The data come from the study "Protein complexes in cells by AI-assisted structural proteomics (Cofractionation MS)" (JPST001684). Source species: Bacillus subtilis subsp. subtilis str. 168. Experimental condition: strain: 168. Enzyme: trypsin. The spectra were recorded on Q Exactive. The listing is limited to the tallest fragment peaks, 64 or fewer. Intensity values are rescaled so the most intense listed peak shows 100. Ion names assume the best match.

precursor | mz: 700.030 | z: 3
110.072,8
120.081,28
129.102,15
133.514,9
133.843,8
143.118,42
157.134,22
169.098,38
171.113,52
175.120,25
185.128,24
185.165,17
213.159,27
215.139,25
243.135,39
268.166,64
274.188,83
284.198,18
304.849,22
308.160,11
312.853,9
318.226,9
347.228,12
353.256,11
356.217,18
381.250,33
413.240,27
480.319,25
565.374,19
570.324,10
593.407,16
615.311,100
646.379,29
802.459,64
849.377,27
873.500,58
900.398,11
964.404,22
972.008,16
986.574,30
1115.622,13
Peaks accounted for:
y1 175.120
y2 274.188
y5 615.311
y5(2+) 308.160
y7 849.377
y8 964.404
b2 185.128
b6 565.374
a2 157.134
internal PAV 268.166
internal AVL 284.198
internal PAVL 381.250
internal PAVLV 480.319
internal PAVLVI 593.407
Likeliest peptide: LAPAVLVIEDIDSM[+15.9949]PEDVR
Posterior probability: 0.90
Modifications: oxidation on M14
Elemental formula: C91H152N22O32S
Calculated monoisotopic mass: 2097.0664 Da
Intensity explained: 43%
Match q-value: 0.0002
Protein match: Uncharacterized ATPase YjoB (yjoB, O34703)